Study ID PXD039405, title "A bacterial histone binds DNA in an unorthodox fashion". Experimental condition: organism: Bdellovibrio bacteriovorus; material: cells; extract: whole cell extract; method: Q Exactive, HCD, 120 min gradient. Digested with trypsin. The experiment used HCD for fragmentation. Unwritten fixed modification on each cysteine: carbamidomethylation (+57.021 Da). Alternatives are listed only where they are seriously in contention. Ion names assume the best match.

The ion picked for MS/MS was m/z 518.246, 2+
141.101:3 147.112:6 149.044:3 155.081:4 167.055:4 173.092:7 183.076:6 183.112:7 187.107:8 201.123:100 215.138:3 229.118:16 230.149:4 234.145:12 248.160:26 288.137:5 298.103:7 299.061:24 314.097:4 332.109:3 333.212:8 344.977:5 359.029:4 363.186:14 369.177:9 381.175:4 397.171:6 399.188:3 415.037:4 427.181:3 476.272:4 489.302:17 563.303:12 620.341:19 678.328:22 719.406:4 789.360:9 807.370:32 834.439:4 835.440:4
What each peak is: 147.112 [y1], 248.160 [y2], 363.186 [y3], 476.272 [y4], 563.303 [y5], 678.328 [y6], 807.370 [y7], 229.118 [b2], 230.149 [y2-18], 789.360 [y7-18], 201.123 [a2], 314.097 [EDS-18 internal], 332.109 [EDS internal]
Proposed peptides:
  DLEDSIDTK (99%)
Mods: none; Molecular formula: C42H70N10O20; Matched intensity: 57%; Cleavages seen: 7 of 8; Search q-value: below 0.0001; Protein: Prepilin-type N-terminal cleavage/methylation domain-containing protein (Bd2210, Q6ML13); Location: 45-53; Species: Bdellovibrio bacteriovorus; Precursor neutral mass: 1034.477 Da; Stretches of unproven order: D1-L2